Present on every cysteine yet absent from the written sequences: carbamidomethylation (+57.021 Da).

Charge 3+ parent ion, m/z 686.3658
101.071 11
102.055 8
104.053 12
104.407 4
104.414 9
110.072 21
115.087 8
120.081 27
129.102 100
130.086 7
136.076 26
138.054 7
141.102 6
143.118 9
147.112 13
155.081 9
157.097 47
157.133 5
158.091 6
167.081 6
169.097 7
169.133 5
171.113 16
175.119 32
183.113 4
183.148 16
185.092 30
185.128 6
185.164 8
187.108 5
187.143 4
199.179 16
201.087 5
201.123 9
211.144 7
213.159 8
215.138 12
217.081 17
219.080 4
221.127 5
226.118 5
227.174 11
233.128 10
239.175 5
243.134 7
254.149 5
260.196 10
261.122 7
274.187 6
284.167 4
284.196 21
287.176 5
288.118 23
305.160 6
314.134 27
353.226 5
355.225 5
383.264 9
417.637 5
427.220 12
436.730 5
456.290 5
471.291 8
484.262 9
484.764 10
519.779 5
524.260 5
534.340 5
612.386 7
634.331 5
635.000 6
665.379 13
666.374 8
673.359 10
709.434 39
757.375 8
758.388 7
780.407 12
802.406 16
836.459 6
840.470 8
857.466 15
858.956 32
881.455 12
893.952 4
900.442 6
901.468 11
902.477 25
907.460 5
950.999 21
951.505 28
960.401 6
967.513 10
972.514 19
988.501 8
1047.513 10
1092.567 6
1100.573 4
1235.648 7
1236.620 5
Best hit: GVPSPVREPEKTDMVIFR, secure
Elemental formula: C91H149N25O27S
Theoretical neutral mass: 2056.0775 Da
Bond coverage: 9 of 17
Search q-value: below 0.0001
Protein match: Isocitrate dehydrogenase [NADP] (icd, A0ABR4RLH2)
Species: Bordetella bronchiseptica
Observed mass: 2056.076 Da
Annotated peaks: 175.119 y1; 534.340 y4; 665.379 y5; 780.407 y6; 881.455 y7; 1235.648 y10; 858.956 y14(2+); 902.477 y15(2+); 950.999 y16(2+); 157.097 b2; 254.149 b3; 158.091 y1-17; 305.160 y2-17; 893.952 y15-17(2+); 129.102 a2; 102.055 immonium E; 104.053 immonium M; 120.081 immonium F; 951.505 y16(2+) M+1

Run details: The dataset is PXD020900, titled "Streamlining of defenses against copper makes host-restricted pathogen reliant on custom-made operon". Sample species: Bordetella bronchiseptica. Sample details: material: cells; medium: Stainer-Scholte medium. Protein cleavage by trypsin. The mass spectrometer was Q Exactive.